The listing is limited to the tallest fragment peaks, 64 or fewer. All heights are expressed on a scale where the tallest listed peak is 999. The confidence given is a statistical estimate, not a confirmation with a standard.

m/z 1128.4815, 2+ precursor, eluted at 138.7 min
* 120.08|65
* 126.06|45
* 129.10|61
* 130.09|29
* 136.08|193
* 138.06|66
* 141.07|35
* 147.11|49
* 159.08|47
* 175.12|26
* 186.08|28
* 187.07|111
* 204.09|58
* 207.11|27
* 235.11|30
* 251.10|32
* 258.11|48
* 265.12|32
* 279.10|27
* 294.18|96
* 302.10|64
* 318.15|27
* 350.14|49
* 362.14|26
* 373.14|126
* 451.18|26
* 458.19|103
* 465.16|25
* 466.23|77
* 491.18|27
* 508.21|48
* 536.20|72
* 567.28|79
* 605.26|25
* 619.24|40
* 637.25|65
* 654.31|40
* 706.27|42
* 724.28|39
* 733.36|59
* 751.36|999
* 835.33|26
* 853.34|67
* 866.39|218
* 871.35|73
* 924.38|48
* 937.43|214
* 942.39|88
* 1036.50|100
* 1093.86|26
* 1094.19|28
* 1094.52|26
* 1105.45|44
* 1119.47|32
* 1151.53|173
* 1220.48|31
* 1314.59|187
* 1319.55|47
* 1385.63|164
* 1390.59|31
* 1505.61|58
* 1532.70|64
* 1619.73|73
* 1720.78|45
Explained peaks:
m/z 147.11: y1
m/z 294.18: y2
m/z 466.23: y4
m/z 567.28: y5
m/z 654.31: y6
m/z 751.36: y7
m/z 866.39: y8
m/z 937.43: y9
m/z 1036.50: y10
m/z 1151.53: y11
m/z 1314.59: y12
m/z 1385.63: y13
m/z 1532.70: y14
m/z 1619.73: y15
m/z 1720.78: y16
m/z 187.07: b2
m/z 258.11: b3
m/z 373.14: b4
m/z 536.20: b5
m/z 637.25: b6
m/z 724.28: b7
m/z 871.35: b8
m/z 942.39: b9
m/z 1105.45: b10
m/z 1220.48: b11
m/z 1319.55: b12
m/z 1390.59: b13
m/z 1505.61: b14
m/z 129.10: y1-H2O
m/z 130.09: y1-NH3
m/z 733.36: y7-H2O
m/z 619.24: b6-H2O
m/z 706.27: b7-H2O
m/z 853.34: b8-H2O
m/z 924.38: b9-H2O
m/z 159.08: a2
m/z 508.21: a5
m/z 1119.47: precursor-H2O++
m/z 207.11: SF-CO internal
m/z 235.11: SF internal
m/z 251.10: DY-CO internal
m/z 265.12: YT internal
m/z 279.10: DY internal
m/z 302.10: DAD internal
m/z 350.14: ADY internal
m/z 451.18: ADYT internal
m/z 458.19: PSTGD internal
m/z 465.16: DADY internal
m/z 605.26: PSTGDF internal
m/z 120.08: imm(F)
m/z 136.08: imm(Y)
Peptide candidates:
  ADADYTSFAYDVADPSTGDFK, probability 99%
Mods: none
Chemical formula: C100H138N22O38
Calculated monoisotopic mass: 2254.9542 Da
Precursor mass error: -2.6 ppm
Intensity explained: 91%
Order taken from the database: A1-D2, G18-D19

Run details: Sample source (organism): Bombyx mori. Peptides were produced with trypsin as the protease. Acquisition: HCD on Q Exactive HF.